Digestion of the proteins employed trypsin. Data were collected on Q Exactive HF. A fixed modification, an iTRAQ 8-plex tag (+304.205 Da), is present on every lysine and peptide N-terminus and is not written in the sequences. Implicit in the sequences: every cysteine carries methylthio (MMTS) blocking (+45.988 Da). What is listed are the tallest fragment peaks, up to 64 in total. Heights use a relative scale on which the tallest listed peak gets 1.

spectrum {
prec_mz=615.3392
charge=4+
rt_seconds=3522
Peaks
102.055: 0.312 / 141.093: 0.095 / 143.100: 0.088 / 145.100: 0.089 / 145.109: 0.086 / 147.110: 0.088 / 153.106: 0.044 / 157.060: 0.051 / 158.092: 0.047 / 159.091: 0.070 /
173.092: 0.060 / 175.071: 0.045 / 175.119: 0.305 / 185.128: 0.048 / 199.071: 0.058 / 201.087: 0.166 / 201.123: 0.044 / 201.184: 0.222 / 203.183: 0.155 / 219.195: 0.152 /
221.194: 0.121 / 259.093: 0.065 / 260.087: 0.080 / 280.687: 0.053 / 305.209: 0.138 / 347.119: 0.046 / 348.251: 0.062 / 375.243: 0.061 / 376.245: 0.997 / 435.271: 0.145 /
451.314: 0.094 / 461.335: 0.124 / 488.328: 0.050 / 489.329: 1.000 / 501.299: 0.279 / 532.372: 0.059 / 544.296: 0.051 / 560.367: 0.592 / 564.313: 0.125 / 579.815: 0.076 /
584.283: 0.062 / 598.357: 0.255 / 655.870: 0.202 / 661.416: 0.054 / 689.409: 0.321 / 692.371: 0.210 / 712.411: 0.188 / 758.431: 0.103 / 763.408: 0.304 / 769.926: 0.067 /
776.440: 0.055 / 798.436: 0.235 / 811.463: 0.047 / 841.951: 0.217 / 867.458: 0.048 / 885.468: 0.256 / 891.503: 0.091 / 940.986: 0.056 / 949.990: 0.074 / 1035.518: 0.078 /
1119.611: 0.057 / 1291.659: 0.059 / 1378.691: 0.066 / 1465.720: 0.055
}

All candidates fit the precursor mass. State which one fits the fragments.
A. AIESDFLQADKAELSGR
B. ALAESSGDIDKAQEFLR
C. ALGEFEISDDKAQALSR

B, sequence ALAESSGDIDKAQEFLR. The b and y ion matches total 3 for A, 19 for B and 3 for C.

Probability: 0.99
Annotation:
* 102.055 = immonium E
* 157.060 = int(SS-H2O)
* 158.092 = y1-NH3
* 173.092 = int(AE-CO)
* 175.071 = int(SS)
* 175.119 = y1
* 185.128 = int(LA)
* 201.087 = int(AE)
* 260.087 = int(SGD)
* 347.119 = int(SSGD)
* 348.251 = a1
* 376.245 = b1
* 435.271 = y3
* 461.335 = a2
* 489.329 = b2
* 532.372 = a3
* 560.367 = b3
* 564.313 = y4
* 598.357 = y7^2
* 655.870 = y8^2
* 661.416 = a4
* 689.409 = b4
* 692.371 = y5
* 712.411 = y9^2
* 758.431 = b5-H2O
* 763.408 = y6
* 769.926 = y10^2
* 776.440 = b5
* 798.436 = y11^2
* 841.951 = y12^2
* 885.468 = y13^2
* 940.986 = y14-H2O^2
* 949.990 = y14^2
* 1035.518 = b8